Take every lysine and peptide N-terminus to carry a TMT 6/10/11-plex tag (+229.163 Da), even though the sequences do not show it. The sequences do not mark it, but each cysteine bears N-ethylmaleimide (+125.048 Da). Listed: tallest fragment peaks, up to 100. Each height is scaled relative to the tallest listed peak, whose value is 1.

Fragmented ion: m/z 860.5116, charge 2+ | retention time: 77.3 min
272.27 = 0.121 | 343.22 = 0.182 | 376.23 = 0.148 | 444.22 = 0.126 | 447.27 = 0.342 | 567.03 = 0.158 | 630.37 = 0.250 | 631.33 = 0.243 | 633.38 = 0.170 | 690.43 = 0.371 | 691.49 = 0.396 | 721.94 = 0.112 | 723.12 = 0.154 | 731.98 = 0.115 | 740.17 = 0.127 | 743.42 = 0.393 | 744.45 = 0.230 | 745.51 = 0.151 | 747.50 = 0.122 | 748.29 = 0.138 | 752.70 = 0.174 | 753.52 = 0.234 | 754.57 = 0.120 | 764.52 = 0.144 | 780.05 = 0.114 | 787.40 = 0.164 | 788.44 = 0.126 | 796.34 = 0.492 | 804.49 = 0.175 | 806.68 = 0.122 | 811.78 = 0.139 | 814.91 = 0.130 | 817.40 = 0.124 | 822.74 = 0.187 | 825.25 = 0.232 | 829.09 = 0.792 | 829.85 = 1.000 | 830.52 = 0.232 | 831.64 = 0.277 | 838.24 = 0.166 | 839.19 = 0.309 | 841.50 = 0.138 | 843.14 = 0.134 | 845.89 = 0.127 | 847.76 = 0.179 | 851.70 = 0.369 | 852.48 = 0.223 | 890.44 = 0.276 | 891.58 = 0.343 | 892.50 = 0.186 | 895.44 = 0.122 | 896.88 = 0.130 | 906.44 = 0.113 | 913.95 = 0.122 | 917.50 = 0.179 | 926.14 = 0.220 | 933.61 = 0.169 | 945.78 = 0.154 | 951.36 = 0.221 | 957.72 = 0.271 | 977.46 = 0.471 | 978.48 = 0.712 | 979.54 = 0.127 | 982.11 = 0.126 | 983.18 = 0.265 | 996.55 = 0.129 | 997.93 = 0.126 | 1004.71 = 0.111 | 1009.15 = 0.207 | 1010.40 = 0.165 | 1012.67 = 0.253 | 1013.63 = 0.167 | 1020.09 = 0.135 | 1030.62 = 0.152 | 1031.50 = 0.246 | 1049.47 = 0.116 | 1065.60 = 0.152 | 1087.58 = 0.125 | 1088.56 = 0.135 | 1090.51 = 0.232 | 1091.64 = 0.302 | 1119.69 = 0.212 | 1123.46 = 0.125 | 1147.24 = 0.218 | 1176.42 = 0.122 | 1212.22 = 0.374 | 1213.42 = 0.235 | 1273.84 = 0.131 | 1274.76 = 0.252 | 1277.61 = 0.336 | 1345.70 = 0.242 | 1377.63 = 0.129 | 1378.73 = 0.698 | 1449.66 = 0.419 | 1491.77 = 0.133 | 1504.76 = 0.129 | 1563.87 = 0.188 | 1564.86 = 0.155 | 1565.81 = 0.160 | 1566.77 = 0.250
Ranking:
- ITWISSLGGEAK (secure, 99%)
Modifications: only the fixed ones
Chemical formula: C73[13C]8H132N16[15N]2O22
Theoretical neutral mass: 1718.9973 Da
Precursor mass error: +6.6 ppm
Explained intensity: 20%
Bond coverage: 10 of 11
Taxon: Mus musculus
Measured neutral mass: 1719.009 Da
Stretches of unproven order: G9-E10
Peaks accounted for: 343.22 [b1]; 376.23 [y1]; 444.22 [b2]; 447.27 [y2]; 630.37 [b3]; 633.38 [y4]; 690.43 [y5]; 743.42 [b4]; 744.45 [b4 M+1]; 830.52 [b5]; 851.70 [precursor-H2O++]; 890.44 [y7]; 917.50 [b6]; 977.46 [y8]; 1030.62 [b7]; 1087.58 [b8]; 1090.51 [y9]; 1377.63 [y11]

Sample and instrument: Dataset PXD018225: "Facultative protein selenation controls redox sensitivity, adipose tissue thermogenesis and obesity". The sample under study is from Mus musculus. Enzyme: trypsin. Mass spectrometer: LTQ Orbitrap Velos. Fragmentation method: CID. Fragment masses are of low resolution, good to about 0.5 m/z.